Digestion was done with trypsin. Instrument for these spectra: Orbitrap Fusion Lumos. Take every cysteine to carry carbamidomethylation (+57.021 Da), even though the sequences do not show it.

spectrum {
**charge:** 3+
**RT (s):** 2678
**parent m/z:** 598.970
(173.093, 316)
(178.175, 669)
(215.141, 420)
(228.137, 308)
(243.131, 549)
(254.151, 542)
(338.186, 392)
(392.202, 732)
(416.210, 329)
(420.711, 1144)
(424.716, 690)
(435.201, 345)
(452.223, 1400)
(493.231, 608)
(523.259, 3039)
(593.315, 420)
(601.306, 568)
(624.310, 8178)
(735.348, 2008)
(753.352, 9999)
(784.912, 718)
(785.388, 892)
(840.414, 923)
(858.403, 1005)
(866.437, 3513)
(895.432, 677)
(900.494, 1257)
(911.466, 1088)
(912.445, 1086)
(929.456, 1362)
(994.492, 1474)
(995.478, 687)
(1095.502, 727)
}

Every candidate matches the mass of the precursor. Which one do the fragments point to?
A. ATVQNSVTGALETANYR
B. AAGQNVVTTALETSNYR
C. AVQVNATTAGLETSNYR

A, namely ATVQNSVTGALETANYR. Per candidate, the matched b and y ions number 10 for A, 2 for B and 2 for C.

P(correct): 99%
Fragment assignments: 753.352 is y6; 624.310 is y5; 866.437 is y7; 523.259 is y4; 735.348 is y6-H2O; 994.492 is y9; 452.223 is y3; 929.456 is b10; 911.466 is b10-H2O; 912.445 is b10-NH3; 840.414 is b9-H2O; 424.716 is y7-H2O^2+; 601.306 is b6; 254.151 is b3-H2O; 338.186 is y2; 435.201 is y3-NH3; 173.093 is b2